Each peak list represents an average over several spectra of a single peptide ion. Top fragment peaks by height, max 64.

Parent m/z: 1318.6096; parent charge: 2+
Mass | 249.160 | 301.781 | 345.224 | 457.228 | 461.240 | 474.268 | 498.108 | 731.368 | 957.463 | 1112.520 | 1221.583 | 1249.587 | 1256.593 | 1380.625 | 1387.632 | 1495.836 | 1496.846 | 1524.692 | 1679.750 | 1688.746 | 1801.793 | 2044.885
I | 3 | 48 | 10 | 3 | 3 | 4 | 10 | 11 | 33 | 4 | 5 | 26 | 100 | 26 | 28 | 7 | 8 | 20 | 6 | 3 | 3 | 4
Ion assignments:
y3 +GIR	345.224
y4 +E	474.268
y7 +GAE	731.368
y9 +PE	957.463
y12 +PAM	1256.593
y13 +M	1387.632
y14 +H	1524.692
y16 +NY	1801.793
y18 +NE	2044.885
b9	1112.520
b10 +H	1249.587
b11 +M	1380.625
b14 +PAM	1679.750
b4-H2O	461.240
a2	249.160
a10	1221.583
Top hit: YITTLNENYHMPAMPEGAEEGIR, probability 90%
PTMs: none | Molecular formula: C114H174N30O38S2 | Calculated mass: 2635.2047 Da | Intensity explained: 78% | Protein's organism: Escherichia coli | Residues whose order the peaks leave open: Y1-L5, N6-E7, N8-Y9, P12-M14, P15-E16, G17-E19, G21-R23

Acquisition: The sample under study is from Escherichia coli. Fragmentation was done with HCD.